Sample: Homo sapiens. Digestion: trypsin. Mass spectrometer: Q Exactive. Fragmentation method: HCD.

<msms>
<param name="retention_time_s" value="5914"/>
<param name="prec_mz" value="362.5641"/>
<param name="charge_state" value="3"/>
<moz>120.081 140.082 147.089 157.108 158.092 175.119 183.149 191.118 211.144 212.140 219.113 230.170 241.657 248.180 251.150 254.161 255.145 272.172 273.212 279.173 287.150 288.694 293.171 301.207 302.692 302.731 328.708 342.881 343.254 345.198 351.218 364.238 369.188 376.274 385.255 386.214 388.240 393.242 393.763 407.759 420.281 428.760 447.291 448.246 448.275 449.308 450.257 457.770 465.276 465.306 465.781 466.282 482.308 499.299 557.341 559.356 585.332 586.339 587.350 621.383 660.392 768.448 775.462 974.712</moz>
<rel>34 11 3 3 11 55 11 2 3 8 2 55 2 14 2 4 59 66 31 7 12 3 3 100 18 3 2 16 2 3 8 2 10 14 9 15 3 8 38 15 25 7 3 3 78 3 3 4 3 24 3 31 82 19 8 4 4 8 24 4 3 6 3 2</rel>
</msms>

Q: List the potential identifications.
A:
- [+229.1629]-AFRPLPR, 99%

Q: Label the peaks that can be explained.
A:
- F immonium, 120.081
- y1-H2O, 157.108
- y1-NH3, 158.092
- y1, 175.119
- int PL-CO, 183.149
- int PL, 211.144
- whole tag, 230.170
- y4²⁺, 241.657
- y2-H2O, 254.161
- y2-NH3, 255.145
- y2, 272.172
- a1, 273.212
- b1, 301.207
- b3²⁺, 302.692
- b4²⁺, 351.218
- y3, 385.255
- y6²⁺, 393.242
- b5²⁺, 407.759
- a2, 420.281
- b2, 448.275
- y4, 482.308
- b3-NH3, 587.350
- y5-NH3, 621.383
- y6-NH3, 768.448

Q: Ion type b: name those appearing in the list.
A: b1, b2, b3, b4 and b5.

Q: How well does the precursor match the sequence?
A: The deviation from the calculated m/z of 362.5642 is -0.3 ppm.

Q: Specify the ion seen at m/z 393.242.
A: The peak at m/z 393.242 is assigned to y6²⁺, which represents the last 6 residues (FRPLPR), charge 2+.

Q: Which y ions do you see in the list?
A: y1, y2, y3, y4 and y6.